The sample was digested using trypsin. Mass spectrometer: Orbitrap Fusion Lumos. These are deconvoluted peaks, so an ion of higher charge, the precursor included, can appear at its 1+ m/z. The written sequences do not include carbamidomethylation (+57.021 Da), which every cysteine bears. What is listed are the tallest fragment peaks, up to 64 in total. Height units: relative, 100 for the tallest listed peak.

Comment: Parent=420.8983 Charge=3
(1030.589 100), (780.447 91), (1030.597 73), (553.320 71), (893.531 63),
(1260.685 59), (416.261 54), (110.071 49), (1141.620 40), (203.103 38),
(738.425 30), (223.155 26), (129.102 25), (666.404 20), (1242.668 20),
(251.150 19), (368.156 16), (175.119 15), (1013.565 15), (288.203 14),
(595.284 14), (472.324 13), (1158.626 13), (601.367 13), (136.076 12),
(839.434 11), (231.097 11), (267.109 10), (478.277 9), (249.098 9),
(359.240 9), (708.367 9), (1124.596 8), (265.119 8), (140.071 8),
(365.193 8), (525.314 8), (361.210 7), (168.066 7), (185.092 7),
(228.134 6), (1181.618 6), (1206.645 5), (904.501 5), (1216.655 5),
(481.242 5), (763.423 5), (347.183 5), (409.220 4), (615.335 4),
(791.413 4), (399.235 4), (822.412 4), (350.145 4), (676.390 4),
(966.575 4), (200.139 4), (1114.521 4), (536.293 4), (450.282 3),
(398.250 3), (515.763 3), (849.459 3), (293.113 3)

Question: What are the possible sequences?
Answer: TEHINIHQLR
Estimated confidence: confident, 99%

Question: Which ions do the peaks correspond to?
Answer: 175.119 [y1], 288.203 [y2], 416.261 [y3], 553.320 [y4], 666.404 [y5], 780.447 [y6], 893.531 [y7], 1030.589 [y8], 231.097 [b2], 368.156 [b3], 481.242 [b4], 595.284 [b5], 708.367 [b6], 398.250 [y3-18], 399.235 [y3-17], 536.293 [y4-17], 763.423 [y6-17], 1013.565 [y8-17], 1141.620 [y9-18], 350.145 [b3-18], 203.103 [a2], 1260.685 [parent], 200.139 [int(IN-28)], 223.155 [int(HI-28)], 228.134 [int(IN)], 249.098 [int(EH-18)], 251.150 [int(HI)], 267.109 [int(EH)], 365.193 [int(HIN)], 478.277 [int(HINI)], 110.071 [imm(H)]

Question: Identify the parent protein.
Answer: Hematopoietic lineage cell-specific protein (HCLS1, P14317), residues 49 to 58.

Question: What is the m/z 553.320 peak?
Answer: The peak at m/z 553.320 is the ion y4, which here means the last 4 residues (HQLR), charge 1+.

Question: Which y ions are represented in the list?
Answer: y1, y2, y3, y4, y5, y6, y7 and y8.

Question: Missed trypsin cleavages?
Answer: Missed sites: 0.